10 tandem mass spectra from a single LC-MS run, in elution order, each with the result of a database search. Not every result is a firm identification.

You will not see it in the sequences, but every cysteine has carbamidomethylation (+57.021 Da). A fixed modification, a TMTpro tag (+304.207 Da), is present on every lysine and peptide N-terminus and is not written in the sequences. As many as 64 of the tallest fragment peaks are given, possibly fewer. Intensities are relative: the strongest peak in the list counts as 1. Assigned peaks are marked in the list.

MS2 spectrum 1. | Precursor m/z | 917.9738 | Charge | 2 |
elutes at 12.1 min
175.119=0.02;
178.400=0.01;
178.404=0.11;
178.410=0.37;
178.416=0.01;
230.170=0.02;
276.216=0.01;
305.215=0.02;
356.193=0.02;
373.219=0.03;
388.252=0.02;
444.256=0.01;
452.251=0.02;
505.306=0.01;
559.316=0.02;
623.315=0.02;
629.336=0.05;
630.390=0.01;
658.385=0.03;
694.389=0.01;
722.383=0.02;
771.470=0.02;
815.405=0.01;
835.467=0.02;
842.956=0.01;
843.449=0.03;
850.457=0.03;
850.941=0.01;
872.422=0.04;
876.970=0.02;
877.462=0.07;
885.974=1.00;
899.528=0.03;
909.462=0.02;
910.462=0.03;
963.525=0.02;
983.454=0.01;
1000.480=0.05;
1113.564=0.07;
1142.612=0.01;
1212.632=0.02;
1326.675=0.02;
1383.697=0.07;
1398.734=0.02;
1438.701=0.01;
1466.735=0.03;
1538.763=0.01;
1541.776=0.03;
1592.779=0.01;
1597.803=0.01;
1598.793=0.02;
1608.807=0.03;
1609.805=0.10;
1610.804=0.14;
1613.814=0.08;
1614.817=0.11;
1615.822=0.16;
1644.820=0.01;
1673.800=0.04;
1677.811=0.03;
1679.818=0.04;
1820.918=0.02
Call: unidentified

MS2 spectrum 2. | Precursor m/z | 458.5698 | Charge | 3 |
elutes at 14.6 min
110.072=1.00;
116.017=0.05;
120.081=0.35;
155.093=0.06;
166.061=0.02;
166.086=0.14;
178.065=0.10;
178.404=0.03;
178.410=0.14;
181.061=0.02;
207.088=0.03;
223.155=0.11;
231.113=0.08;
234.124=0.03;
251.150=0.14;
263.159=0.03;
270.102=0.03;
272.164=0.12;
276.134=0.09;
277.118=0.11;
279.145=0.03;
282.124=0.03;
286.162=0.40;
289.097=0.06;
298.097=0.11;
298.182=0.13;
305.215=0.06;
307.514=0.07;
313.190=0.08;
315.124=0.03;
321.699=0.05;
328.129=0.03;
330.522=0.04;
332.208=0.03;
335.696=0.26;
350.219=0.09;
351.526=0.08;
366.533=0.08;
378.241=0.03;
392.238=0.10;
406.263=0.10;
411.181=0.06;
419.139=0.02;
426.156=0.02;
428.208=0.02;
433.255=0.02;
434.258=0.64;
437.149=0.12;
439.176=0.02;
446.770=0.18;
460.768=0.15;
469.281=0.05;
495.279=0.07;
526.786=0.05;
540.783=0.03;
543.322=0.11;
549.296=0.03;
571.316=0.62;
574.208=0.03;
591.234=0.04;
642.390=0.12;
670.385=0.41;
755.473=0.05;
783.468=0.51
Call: no reliable match

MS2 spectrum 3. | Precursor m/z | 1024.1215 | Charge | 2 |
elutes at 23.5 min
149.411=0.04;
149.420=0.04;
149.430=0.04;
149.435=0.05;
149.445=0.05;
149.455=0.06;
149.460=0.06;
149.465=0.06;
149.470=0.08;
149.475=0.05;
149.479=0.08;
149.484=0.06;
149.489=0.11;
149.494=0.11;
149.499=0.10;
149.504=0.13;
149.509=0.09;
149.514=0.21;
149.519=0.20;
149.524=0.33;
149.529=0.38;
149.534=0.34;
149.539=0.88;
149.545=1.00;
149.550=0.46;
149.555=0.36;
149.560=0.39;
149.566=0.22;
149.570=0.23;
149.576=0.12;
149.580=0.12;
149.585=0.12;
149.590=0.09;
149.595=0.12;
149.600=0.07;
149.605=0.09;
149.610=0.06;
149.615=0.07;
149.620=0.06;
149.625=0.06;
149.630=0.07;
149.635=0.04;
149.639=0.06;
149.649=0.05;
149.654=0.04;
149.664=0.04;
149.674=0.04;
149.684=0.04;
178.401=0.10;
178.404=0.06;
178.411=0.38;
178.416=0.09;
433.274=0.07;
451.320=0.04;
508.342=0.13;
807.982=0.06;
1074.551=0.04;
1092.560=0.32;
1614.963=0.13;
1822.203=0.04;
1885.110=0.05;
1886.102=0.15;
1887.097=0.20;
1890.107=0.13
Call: none found

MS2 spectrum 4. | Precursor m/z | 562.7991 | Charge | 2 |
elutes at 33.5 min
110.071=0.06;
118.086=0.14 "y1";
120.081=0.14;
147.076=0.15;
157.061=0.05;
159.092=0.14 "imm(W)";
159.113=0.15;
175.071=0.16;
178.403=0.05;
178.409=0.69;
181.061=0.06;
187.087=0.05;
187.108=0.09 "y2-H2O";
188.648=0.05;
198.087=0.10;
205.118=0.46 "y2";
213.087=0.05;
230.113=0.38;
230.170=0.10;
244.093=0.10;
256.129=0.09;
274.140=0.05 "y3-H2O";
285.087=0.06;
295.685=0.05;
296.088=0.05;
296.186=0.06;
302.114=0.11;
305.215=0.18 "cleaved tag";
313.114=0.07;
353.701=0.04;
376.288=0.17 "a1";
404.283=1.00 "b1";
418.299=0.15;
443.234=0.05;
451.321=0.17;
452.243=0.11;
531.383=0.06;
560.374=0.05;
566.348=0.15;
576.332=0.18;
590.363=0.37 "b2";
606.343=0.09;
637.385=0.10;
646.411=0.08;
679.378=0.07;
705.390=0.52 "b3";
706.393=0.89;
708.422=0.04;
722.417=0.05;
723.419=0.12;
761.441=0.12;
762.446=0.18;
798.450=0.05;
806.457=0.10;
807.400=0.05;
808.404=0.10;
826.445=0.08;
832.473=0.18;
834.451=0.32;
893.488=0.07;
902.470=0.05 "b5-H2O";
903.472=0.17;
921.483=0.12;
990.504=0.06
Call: VWDQSSV
Estimated confidence: 30%

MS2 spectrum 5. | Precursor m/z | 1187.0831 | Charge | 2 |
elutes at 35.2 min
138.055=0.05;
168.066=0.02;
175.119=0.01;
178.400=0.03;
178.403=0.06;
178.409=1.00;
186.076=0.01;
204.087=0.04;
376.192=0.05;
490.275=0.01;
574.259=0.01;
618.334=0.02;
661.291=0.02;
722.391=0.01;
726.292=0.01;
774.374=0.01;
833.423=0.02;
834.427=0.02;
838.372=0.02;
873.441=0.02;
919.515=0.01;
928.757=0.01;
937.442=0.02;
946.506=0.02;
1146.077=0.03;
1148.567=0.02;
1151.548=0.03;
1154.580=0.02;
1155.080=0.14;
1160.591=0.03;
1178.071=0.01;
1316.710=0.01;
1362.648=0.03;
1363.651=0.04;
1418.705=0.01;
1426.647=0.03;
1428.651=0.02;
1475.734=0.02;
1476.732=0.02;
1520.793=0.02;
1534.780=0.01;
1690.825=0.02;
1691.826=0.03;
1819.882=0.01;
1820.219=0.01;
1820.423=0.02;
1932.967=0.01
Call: unassigned

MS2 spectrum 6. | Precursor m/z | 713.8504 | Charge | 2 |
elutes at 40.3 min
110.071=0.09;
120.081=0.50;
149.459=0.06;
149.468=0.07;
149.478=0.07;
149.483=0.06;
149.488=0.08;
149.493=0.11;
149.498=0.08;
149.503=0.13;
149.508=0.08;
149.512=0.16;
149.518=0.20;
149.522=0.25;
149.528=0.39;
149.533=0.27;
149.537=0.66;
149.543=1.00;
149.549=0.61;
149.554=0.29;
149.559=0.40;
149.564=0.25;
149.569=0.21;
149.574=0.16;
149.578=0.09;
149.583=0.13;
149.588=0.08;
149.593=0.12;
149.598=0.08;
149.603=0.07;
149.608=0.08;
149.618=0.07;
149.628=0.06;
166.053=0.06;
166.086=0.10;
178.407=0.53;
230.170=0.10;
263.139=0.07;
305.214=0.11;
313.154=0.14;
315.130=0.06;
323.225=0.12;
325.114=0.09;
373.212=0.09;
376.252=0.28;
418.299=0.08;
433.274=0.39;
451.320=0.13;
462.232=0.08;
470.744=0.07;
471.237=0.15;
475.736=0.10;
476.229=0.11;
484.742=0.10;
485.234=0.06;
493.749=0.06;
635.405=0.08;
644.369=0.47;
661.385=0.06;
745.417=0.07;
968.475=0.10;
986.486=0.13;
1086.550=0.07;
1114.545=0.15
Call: unidentified

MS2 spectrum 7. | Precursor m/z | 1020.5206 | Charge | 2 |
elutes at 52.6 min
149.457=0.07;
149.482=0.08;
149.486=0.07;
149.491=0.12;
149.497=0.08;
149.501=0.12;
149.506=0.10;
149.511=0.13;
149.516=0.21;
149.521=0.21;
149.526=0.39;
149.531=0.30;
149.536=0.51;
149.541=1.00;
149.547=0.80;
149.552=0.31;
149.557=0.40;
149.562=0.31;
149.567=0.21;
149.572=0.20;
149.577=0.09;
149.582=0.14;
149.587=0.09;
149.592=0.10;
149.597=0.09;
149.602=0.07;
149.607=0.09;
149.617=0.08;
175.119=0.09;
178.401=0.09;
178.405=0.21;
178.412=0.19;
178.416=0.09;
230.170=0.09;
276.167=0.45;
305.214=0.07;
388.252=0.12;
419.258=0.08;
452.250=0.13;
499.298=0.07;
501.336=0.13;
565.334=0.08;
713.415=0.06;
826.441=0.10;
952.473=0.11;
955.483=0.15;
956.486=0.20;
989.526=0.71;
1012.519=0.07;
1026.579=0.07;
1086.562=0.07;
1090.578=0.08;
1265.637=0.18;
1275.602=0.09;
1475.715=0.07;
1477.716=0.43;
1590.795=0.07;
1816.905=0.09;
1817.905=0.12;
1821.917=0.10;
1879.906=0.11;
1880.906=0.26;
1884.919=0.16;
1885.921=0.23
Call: unassigned

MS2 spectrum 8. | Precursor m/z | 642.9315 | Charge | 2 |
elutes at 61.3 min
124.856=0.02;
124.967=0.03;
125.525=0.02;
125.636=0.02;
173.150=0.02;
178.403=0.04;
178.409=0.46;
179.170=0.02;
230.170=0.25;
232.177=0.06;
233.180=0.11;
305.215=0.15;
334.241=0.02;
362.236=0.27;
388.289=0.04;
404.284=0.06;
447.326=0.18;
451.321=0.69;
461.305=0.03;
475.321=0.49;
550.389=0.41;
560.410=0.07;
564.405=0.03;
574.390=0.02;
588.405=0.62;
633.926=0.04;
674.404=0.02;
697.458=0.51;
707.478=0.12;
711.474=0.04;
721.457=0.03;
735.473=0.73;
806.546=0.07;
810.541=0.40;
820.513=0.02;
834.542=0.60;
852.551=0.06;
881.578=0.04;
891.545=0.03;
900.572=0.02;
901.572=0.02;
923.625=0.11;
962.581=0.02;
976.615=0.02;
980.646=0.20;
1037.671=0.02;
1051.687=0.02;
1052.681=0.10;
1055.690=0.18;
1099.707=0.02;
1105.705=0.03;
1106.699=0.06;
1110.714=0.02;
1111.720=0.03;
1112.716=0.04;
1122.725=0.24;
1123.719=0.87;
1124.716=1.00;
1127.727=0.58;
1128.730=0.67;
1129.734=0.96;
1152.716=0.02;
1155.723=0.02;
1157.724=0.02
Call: unidentified

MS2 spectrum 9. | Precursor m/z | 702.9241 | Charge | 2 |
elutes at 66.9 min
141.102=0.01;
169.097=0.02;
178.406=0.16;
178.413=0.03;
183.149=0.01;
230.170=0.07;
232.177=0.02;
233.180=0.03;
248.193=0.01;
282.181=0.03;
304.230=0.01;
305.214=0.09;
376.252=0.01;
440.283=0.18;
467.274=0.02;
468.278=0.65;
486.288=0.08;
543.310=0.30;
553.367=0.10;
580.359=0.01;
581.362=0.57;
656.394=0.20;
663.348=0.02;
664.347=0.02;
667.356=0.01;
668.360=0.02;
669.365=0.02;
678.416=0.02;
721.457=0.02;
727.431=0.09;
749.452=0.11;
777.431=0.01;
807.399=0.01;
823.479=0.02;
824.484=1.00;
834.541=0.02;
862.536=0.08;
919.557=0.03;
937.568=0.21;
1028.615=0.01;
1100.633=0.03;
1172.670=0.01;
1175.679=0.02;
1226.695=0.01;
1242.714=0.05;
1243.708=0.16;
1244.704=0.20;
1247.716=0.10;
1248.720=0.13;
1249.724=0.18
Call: no peptide assigned

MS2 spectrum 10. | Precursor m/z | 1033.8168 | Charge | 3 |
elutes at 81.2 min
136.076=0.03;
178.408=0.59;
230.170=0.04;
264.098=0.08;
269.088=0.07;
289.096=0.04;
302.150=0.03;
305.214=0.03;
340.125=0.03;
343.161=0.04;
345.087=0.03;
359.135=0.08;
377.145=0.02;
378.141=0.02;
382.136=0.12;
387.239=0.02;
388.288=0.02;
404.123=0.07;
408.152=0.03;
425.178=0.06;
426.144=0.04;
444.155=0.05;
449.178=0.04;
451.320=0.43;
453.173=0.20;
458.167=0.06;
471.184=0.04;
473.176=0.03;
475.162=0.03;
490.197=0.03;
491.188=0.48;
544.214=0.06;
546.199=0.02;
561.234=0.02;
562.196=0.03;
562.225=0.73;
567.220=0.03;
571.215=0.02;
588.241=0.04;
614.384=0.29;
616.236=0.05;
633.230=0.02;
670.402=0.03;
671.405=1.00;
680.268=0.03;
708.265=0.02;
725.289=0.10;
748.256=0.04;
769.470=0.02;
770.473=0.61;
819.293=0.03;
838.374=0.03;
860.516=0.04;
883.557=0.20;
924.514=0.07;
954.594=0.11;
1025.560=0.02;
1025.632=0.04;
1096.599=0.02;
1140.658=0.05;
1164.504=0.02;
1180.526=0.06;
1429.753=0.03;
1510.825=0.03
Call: no confident match

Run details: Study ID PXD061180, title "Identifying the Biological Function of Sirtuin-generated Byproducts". Organism of origin: Homo sapiens. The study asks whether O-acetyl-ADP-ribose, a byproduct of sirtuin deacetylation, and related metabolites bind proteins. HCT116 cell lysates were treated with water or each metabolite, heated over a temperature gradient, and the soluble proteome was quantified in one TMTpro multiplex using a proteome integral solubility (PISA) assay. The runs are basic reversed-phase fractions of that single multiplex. The sample: strain: HCT116; material: cell lysate; extract: soluble fraction after 48-58 °C heat gradient; multiplexed treatments: water control, O-acetyl-ADP-ribose, ADP-ribose, nicotinamide, NAD, AMP (1 mM each). Cleaved with trypsin. Fragmentation was carried out by HCD, with Orbitrap Fusion Lumos as the instrument.